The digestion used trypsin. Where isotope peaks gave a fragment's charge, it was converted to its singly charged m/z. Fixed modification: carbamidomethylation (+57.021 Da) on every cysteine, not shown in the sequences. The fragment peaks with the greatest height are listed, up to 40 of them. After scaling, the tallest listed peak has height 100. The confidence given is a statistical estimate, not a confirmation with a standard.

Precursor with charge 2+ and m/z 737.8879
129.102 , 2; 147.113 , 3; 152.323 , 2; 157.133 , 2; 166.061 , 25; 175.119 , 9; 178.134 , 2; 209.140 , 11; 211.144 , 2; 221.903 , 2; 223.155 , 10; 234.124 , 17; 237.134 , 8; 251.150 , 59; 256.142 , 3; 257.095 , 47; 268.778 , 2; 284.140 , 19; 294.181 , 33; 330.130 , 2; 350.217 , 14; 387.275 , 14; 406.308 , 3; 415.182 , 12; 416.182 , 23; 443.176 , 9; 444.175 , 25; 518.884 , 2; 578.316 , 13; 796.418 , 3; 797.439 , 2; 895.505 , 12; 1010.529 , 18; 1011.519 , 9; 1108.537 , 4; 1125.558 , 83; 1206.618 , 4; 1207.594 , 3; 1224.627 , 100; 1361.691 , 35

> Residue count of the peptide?
The peptide is 12 residues long.

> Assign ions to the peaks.
175.119 (y1), 209.140 (internal HV-CO), 223.155 (a2), 237.134 (internal HV), 251.150 (b2), 330.130 (internal VN[+0.9840]D), 350.217 (b3), 387.275 (y3), 895.505 (y7), 1010.529 (y8), 1108.537 (y9-NH3), 1125.558 (y9), 1206.618 (y10-H2O), 1207.594 (y10-NH3), 1224.627 (y10), 1361.691 (y11)

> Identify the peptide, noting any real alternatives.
{"IHVN[+0.9840]DVFFDLVR": "high, 95%"}

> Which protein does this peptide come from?
small monomeric GTPase (LOC118269644, A0A2H1X0W0, Spodoptera frugiperda), residues 151 to 162 (shared; other genes: 1).

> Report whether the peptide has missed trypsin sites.
No missed cleavages.

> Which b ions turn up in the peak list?
b2 and b3.